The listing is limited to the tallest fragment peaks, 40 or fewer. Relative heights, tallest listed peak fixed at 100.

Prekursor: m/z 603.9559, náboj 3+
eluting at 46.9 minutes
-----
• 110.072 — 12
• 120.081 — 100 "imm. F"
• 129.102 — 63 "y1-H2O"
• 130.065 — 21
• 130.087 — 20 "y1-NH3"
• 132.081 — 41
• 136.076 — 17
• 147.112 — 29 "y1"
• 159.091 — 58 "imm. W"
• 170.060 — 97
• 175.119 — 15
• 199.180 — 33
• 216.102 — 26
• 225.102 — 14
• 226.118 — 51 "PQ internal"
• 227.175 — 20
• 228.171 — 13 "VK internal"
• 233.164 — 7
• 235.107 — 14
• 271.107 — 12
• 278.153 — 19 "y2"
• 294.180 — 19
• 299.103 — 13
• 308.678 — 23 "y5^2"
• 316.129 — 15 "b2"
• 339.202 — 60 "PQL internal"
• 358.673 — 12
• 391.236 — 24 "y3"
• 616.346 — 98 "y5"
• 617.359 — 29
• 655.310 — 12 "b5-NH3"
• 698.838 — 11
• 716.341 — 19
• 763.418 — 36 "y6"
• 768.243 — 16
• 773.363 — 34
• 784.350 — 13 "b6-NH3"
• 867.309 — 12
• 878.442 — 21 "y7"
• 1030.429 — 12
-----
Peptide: WEVKEEMDFPQLMK (99%)
Calculated monoisotopic mass: 1808.8477 Da | Mass error: -1.0 ppm | Organism: Homo sapiens

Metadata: The biological source of the sample is Homo sapiens. Method used for fragmentation: HCD.